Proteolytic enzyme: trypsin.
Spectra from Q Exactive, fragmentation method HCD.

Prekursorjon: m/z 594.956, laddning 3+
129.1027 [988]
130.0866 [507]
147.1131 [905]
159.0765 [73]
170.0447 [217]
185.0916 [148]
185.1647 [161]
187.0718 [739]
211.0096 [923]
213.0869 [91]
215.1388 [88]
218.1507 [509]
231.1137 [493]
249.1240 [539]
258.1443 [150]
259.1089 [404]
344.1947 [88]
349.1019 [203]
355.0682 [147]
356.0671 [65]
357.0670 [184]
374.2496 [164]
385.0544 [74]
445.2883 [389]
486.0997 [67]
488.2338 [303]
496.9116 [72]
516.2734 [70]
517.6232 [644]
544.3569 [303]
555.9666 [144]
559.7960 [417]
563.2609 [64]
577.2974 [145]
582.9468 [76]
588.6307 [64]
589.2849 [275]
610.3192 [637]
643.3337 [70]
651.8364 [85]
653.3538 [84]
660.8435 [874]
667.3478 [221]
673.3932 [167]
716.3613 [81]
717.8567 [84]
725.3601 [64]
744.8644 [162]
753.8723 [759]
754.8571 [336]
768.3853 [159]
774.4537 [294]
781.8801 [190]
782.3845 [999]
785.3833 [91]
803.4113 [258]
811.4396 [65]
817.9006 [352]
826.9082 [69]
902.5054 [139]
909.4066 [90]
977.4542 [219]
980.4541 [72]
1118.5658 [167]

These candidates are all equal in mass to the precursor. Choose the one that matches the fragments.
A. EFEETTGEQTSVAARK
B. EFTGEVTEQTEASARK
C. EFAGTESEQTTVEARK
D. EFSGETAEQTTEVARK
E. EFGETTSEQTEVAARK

E, EFGETTSEQTEVAARK.

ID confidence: 0.99
Assignments: 129.1027 [y1-H2O], 130.0866 [y1-NH3], 147.1131 [y1], 159.0765 [int(GE-CO)], 187.0718 [int(GE)], 249.1240 [a2], 259.1089 [b2-H2O], 374.2496 [y3], 445.2883 [y4], 516.2734 [y9²⁺], 544.3569 [y5], 559.7960 [y10²⁺], 589.2849 [parent-NH3³⁺], 610.3192 [y11²⁺], 651.8364 [y12-H2O²⁺], 660.8435 [y12²⁺], 673.3932 [y6], 716.3613 [y13-H2O²⁺], 725.3601 [y13²⁺], 744.8644 [y14-H2O²⁺], 753.8723 [y14²⁺], 774.4537 [y7], 902.5054 [y8], 1118.5658 [y10]